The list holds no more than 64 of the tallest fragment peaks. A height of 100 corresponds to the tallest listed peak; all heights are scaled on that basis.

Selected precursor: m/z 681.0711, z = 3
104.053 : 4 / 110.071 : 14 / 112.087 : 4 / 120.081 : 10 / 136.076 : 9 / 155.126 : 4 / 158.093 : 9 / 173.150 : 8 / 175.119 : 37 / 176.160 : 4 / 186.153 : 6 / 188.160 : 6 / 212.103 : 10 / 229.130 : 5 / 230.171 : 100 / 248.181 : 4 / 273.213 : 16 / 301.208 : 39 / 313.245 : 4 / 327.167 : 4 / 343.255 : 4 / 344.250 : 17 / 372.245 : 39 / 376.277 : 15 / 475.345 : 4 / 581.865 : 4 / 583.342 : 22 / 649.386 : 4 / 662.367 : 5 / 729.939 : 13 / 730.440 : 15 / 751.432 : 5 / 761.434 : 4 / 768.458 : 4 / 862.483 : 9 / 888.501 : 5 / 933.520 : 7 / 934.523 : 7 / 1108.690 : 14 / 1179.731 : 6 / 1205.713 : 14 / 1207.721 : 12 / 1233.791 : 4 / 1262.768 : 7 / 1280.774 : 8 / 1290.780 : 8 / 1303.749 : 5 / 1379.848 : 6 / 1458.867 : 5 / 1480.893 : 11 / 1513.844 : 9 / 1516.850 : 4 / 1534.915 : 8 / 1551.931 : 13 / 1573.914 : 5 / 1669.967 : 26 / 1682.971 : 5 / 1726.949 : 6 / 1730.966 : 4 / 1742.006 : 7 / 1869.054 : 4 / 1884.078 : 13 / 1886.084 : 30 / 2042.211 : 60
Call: (tmt)-AAPNPAK(tmt)ATVTAMIAR - 99%
Mods: a TMT 6/10/11-plex tag on the N-terminus and a TMT 6/10/11-plex tag on K7
Molecular formula: C84[13C]8H159N23[15N]2O24S
Monoisotopic mass: 2040.1920 Da
Matched intensity: 62%
Bonds covered: 12 of 15
Protein match: Double-stranded RNA-binding protein Staufen homolog 1 (STAU1, O95793)
Location: 442-457
Measured neutral mass: 2040.191 Da
Order not fixed by the main ion series: P3-N4, P5-A6, I14-A15
Fragment matches: 230.17 = intact tag | 301.21 = b1 | 372.25 = b2 | 175.12 = y1 | 1669.97 = y14 | 583.34 = b4 | 344.25 = a2 | 273.21 = a1 | 730.44 = y12^2 isotope | 1108.69 = b7 | 729.94 = y12^2 | 1551.93 = b12 | 1480.89 = b11 | 212.10 = int. PN | 862.48 = y8 | 158.09 = y1-17 | 1534.92 = b12-17 | 1280.77 = b9 | 1290.78 = y10 | 934.52 = y9 isotope | 933.52 = y9 | 1262.77 = b9-18 | 1179.73 = b8 | 1379.85 = b10 | 1458.87 = y12 | 229.13 = y2-17 | 1682.97 = b13 | 662.37 = y6 | 751.43 = b6 | 112.09 = immonium R-17 | 761.43 = y7 | 104.05 = immonium M

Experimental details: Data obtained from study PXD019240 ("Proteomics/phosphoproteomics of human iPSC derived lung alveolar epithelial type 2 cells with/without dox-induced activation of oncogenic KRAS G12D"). Sampled organism(s): Homo sapiens. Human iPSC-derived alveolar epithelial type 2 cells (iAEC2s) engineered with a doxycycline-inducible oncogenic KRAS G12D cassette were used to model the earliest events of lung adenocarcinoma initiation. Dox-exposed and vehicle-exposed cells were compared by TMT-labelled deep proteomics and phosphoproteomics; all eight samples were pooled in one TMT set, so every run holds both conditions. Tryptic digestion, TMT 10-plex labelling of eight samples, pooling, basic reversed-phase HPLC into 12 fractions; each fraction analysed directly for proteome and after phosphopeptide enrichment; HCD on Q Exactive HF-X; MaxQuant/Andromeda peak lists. Sample conditions: strain: iPSC line with NKX2-1 GFP and SFTPC tdTomato reporters; material: iPSC-derived alveolar epithelial type 2 cells; genotype: doxycycline-inducible KRAS G12D in AAVS1; extract: whole proteome; tmt mix: doxycycline vs vehicle. Peptides were generated by digestion with trypsin. Run on Q Exactive HF-X. Fragment peaks have been charge-reduced to 1+ wherever their charge could be determined.